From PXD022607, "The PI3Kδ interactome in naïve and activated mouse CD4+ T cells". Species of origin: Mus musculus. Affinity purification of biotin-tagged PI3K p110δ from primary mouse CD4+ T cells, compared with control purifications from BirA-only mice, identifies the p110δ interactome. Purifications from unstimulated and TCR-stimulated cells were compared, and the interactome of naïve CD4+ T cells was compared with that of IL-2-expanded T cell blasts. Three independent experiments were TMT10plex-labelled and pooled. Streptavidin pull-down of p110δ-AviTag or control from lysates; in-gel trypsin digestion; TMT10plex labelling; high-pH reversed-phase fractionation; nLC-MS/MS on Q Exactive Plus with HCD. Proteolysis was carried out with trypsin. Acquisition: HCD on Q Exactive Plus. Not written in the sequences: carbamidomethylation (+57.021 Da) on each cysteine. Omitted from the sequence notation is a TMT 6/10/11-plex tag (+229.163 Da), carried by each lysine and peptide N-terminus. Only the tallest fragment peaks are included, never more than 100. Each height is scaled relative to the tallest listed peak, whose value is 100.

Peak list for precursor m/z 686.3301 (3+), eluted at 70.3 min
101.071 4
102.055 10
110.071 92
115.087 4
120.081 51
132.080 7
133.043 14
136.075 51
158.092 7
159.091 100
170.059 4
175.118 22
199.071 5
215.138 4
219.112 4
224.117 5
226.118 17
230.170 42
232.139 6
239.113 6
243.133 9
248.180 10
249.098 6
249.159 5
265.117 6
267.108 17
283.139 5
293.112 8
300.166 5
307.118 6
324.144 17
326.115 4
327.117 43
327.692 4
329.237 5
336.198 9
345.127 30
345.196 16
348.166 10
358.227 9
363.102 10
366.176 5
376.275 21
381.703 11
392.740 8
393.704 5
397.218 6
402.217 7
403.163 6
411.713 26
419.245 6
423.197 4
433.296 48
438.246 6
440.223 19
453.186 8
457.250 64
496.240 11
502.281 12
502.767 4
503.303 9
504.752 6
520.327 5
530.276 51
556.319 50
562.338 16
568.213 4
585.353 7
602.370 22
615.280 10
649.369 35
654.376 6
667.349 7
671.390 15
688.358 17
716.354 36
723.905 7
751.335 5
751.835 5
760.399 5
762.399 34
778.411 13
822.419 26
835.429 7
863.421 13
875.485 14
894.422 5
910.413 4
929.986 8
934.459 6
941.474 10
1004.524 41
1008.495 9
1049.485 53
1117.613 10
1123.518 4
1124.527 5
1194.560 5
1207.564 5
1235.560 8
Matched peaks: 175.118 is y1 +R, 232.139 is y2 +G, 457.250 is y4 +PQ, 556.319 is y5 +V, 822.419 is y7 +HE, 411.713 is y7++, 1008.495 is y8 +W, 504.752 is y8++, 1123.518 is y9 +D, 1194.560 is y10 +A, 345.196 is b1 +D, 402.217 is b2 +G, 530.276 is b3 +Q, 716.354 is b4 +W, 863.421 is b5 +F, 934.459 is b6 +A, 1049.485 is b7 +D, 1235.560 is b8 +W, 751.335 is b10++ +HE, 158.092 is y1-NH3, 440.223 is y4-NH3, 667.349 is y6-H2O, 496.240 is y8-NH3++, 502.281 is a3, 688.358 is a4, 835.429 is a5, 1207.564 is a8, 219.112 is internal FA, 226.118 is internal PQ, 239.113 is internal HE-CO, 249.098 is internal HE-H2O, 267.108 is internal HE, 283.139 is internal PQG, 324.144 is internal WH, 348.166 is internal HEV-H2O, 366.176 is internal HEV, 453.186 is internal WHE, 568.213 is internal DWHE, 101.071 is immonium Q, 102.055 is immonium E, 110.071 is immonium H, 120.081 is immonium F, 159.091 is immonium W, 230.170 is cleaved tag, 751.835 is b10++ M+1, 1124.527 is y9 M+1
Sequences that fit:
  DGQWFADWHEVPQGR [0.99]
Modified residues: only the fixed ones | Formula: C91[13C]4H130N25[15N]O26 | Bonds covered: 12 of 14 | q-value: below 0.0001 | Protein: RNA cytosine C(5)-methyltransferase NSUN2 (Nsun2, Q1HFZ0) | Protein's organism: Mus musculus